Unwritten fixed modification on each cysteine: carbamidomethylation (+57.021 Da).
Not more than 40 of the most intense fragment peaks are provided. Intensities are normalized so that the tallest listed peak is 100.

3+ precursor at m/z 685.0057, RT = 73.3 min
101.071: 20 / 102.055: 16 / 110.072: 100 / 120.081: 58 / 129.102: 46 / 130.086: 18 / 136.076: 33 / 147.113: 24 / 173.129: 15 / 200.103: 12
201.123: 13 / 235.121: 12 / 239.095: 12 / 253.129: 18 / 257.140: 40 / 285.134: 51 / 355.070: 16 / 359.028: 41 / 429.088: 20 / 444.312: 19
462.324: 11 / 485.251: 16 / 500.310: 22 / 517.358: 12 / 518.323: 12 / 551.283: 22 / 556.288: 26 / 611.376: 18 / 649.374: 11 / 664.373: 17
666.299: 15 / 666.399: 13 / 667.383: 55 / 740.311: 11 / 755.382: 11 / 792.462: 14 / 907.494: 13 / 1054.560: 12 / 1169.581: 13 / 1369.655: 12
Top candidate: HFTVAQAEDFDKLFQEK, 0.99
Modifications: none
Elemental formula: C94H137N23O29
Precursor error: +0.0 ppm
Share of listed intensity explained: 62%
Cleavages seen: 12 of 16
Species: Homo sapiens
Order not fixed by the main ion series: H1-F2, T3-V4, F14-E16
Labelled peaks:
101.071: 20 = immonium Q / 102.055: 16 = immonium E / 110.072: 100 = immonium H / 120.081: 58 = immonium F / 129.102: 46 = y1-H2O / 130.086: 18 = y1-NH3 / 136.076: 33 = unassigned / 147.113: 24 = y1 / 173.129: 15 = TV-CO internal / 200.103: 12 = AQ internal
201.123: 13 = TV internal / 235.121: 12 = unassigned / 239.095: 12 = unassigned / 253.129: 18 = unassigned / 257.140: 40 = a2 / 285.134: 51 = b2 / 355.070: 16 = unassigned / 359.028: 41 = unassigned / 429.088: 20 = unassigned / 444.312: 19 = unassigned
462.324: 11 = unassigned / 485.251: 16 = b4 / 500.310: 22 = unassigned / 517.358: 12 = unassigned / 518.323: 12 = unassigned / 551.283: 22 = y4 / 556.288: 26 = b5 / 611.376: 18 = unassigned / 649.374: 11 = unassigned / 664.373: 17 = y5
666.299: 15 = unassigned / 666.399: 13 = unassigned / 667.383: 55 = unassigned / 740.311: 11 = unassigned / 755.382: 11 = b7 / 792.462: 14 = y6 / 907.494: 13 = y7 / 1054.560: 12 = y8 / 1169.581: 13 = y9 / 1369.655: 12 = y11

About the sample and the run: Sample: Homo sapiens. Sample details: material: liver tissue; method: LC-MS/MS, Q Exactive HF. The data were collected using HCD fragmentation.